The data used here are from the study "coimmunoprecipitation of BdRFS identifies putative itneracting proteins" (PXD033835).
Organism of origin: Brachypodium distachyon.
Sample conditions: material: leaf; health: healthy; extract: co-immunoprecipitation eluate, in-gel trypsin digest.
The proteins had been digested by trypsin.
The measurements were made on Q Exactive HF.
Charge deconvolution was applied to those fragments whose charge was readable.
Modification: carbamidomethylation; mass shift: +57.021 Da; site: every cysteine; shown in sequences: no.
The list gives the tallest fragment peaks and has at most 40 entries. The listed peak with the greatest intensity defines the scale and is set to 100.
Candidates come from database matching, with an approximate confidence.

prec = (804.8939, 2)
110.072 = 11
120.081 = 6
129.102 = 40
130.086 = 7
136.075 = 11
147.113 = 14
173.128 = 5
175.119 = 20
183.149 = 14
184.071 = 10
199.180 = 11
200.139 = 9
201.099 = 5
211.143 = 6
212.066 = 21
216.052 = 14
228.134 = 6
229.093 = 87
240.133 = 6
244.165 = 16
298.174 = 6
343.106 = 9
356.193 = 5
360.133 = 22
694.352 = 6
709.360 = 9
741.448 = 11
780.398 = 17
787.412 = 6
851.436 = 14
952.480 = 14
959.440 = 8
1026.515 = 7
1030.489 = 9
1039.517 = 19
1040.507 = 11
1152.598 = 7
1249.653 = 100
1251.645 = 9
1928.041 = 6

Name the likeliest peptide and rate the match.
1. NNMPLSTAATANFTR: confident, 99%

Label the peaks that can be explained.
F immonium 120.081
y1+ 175.119
internal PL-CO 183.149
a2+ 201.099
internal PL 211.143
b2-NH3+ 212.066
b2+ 229.093
internal PLS 298.174
b3-NH3+ 343.106
b3+ 360.133
y6+ 709.360
y7+ 780.398
y8+ 851.436
y9+ 952.480
y10+ 1039.517
y11+ 1152.598
y12+ 1249.653

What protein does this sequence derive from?
Proteasome subunit beta (LOC100827540, I1GPC9), residues 71 to 85.

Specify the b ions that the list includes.
b2 and b3.

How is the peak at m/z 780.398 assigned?
m/z 780.398, ion y7+, the last 7 residues (ATANFTR), charge 1+.